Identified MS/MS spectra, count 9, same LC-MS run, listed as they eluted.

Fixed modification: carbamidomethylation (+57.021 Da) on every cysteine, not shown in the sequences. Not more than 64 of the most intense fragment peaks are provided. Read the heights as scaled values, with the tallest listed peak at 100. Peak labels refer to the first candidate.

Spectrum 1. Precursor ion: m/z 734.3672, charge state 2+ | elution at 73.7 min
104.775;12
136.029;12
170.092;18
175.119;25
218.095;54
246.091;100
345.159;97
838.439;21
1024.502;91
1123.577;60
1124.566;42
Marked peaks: 175.119 is y1, 838.439 is y7, 1024.502 is y9, 1123.577 is y10, 246.091 is b2, 345.159 is b3, 218.095 is a2
Peptide call: NMVVGESVYGEKR
Match probability: 90%
Could also be: none close
Calculated mass: 1466.7188 Da
Matched intensity: 84%
Cleavages seen: 5 of 12

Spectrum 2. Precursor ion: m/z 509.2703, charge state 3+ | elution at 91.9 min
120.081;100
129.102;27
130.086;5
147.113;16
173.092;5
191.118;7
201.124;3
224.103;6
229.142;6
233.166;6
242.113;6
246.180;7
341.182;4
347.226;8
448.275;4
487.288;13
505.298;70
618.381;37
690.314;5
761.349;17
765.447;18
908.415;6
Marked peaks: 147.113 is y1, 246.180 is y2, 347.226 is y3, 448.275 is y4, 505.298 is y5, 618.381 is y6, 765.447 is y7, 690.314 is b6, 761.349 is b7, 908.415 is b8, 129.102 is y1-H2O, 130.086 is y1-NH3, 487.288 is y5-H2O, 173.092 is internal TA, 201.124 is internal TV, 120.081 is immonium F
Peptide call: MKETAEAFLGTTVK
Match probability: 99%
Could also be: none close
Calculated mass: 1524.7858 Da
Matched intensity: 91%
Cleavages seen: 8 of 13

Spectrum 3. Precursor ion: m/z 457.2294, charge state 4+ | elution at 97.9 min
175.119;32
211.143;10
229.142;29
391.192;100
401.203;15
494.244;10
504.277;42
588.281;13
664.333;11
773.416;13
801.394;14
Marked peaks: 175.119 is y1, 391.192 is y3, 504.277 is y4, 664.333 is b6, 801.394 is b7, 401.203 is b7 2+, 588.281 is b11 2+
Peptide call: HNIDAIHPGYGFLSER
Match probability: 90%
Could also be: none close
Calculated mass: 1824.8907 Da
Matched intensity: 78%
Cleavages seen: 6 of 15

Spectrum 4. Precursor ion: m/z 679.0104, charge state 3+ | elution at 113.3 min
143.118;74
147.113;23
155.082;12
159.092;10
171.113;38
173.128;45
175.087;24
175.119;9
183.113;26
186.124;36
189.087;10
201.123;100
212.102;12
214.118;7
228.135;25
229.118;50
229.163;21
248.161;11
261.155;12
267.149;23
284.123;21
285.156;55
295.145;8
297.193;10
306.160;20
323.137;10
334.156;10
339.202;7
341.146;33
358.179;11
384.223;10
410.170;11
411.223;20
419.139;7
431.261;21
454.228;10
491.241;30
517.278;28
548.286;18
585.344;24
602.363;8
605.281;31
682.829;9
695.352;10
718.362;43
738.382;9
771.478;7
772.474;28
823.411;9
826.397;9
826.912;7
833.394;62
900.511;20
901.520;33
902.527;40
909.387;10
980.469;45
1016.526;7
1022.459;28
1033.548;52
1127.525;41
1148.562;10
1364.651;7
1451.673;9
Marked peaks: 147.113 is y1, 248.161 is y2, 411.223 is y3, 548.286 is y4, 695.352 is y5, 823.411 is y6, 1033.548 is y8, 517.278 is y8 2+, 1364.651 is y11, 682.829 is y11 2+, 1451.673 is y12, 826.397 is y14 2+, 171.113 is b2, 285.156 is b3, 384.223 is b4, 1016.526 is y8-NH3, 267.149 is b3-H2O, 454.228 is b5-NH3, 143.118 is a2, 339.202 is internal PLQ, 419.139 is internal STDD
Peptide call: GLNVSLSTDDPLQFHYTK
Match probability: 99%
Could also be: none close
Calculated mass: 2034.0058 Da
Matched intensity: 30%
Cleavages seen: 12 of 17
Probable second peptide in the scan: EVFFDLNGQMR [z=2] - 175.119 is y1, 229.118 is b2, 306.160 is y2, 491.241 is y4, 605.281 is y5, 833.394 is y7, 980.469 is y8, 1127.525 is y9

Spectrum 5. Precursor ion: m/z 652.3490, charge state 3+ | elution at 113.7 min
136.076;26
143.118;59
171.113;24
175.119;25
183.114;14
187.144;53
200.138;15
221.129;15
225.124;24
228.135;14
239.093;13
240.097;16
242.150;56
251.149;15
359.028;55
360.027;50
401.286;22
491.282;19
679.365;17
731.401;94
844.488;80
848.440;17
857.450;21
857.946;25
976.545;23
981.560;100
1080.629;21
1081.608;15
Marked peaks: 175.119 is y1, 401.286 is y3, 731.401 is y7, 844.488 is y8, 491.282 is y9 2+, 679.365 is y12 2+, 857.450 is y15 2+, 242.150 is b2, 848.440 is y15-H2O 2+, 225.124 is b2-NH3, 200.138 is internal NL-CO, 228.135 is internal NL, 251.149 is internal HL, 136.076 is immonium Y, 857.946 is y15 2+ iso1
Peptide call: IQENLNYVHLSAGDLLR
Match probability: 99%
Could also be: none close
Calculated mass: 1954.0272 Da
Matched intensity: 51%
Cleavages seen: 7 of 16

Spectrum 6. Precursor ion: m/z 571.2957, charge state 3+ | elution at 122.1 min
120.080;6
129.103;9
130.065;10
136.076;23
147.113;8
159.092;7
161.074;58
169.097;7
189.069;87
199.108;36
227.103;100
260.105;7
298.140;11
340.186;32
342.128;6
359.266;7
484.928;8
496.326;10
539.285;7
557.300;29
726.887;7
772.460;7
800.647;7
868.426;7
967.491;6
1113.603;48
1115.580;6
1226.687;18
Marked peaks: 147.113 is y1, 359.266 is y3, 496.326 is y4, 772.460 is y6, 1113.603 is y9, 557.300 is y9 2+, 1226.687 is y10, 726.887 is y12 2+, 484.928 is y12 3+, 189.069 is b2, 260.105 is b3, 129.103 is y1-H2O, 161.074 is a2, 169.097 is internal AP, 199.108 is internal PE-CO, 227.103 is internal PE, 298.140 is internal APE, 340.186 is internal PEL, 342.128 is internal PED, 136.076 is immonium Y
Peptide call: GMAPELPEDLYHLVK
Match probability: 99%
Could also be: none close
Calculated mass: 1710.8651 Da
Matched intensity: 90%
Cleavages seen: 8 of 14

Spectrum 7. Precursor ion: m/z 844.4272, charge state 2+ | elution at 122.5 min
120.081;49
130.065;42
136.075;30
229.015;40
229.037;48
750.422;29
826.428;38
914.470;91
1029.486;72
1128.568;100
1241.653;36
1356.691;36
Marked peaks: 914.470 is y8, 1029.486 is y9, 1128.568 is y10, 1241.653 is y11, 120.081 is immonium F, 136.075 is immonium Y
Peptide call: GFQNIVDAYGIATYR
Match probability: 90%
Could also be: none close
Calculated mass: 1686.8366 Da
Matched intensity: 62%
Cleavages seen: 4 of 14

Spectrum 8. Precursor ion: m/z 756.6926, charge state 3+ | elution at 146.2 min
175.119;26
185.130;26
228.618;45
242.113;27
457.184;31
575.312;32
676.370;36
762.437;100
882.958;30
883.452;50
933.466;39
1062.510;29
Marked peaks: 175.119 is y1, 575.312 is y5, 676.370 is y6, 933.466 is y9, 1062.510 is y10, 457.184 is b5-H2O
Peptide call: GTGCVPLYNLMEDAATAEISR
Match probability: 90%
Could also be: none close
Calculated mass: 2267.0562 Da
Matched intensity: 41%
Cleavages seen: 5 of 20

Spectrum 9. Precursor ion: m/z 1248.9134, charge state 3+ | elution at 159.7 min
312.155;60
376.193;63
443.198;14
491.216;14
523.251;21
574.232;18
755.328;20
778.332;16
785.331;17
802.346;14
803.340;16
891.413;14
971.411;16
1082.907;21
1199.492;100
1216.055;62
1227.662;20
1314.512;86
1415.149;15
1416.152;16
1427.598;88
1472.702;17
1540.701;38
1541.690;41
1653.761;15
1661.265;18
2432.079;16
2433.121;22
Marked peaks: 376.193 is y3, 491.216 is y4, 755.328 is y6, 971.411 is y8, 1199.492 is y11, 1314.512 is y12, 1427.598 is y13, 1540.701 is y14, 1653.761 is y15, 1216.055 is y22 2+, 1415.149 is y26 2+, 803.340 is b8, 523.251 is b6-H2O, 785.331 is b8-H2O, 312.155 is internal PVD, 443.198 is internal PVDM, 574.232 is internal PVDMM
Peptide call: AGTPVDMMIDAIVPHLEEGDIIIDGGNSEYTDSNR
Match probability: 90%
Could also be: none close
Calculated mass: 3743.7295 Da
Matched intensity: 76%
Cleavages seen: 12 of 34

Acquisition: The sample under study is from Caenorhabditis elegans. Sample conditions: material: whole animals, neuronal proteins labelled by TurboID; genotype: pkc-1(nj3) loss of function; pan-neuronal TurboID; time: young adult; extract: streptavidin-enriched proteins, total peptides. The peptides result from digestion with trypsin. Mass spectrometer Q Exactive HF, fragmentation HCD.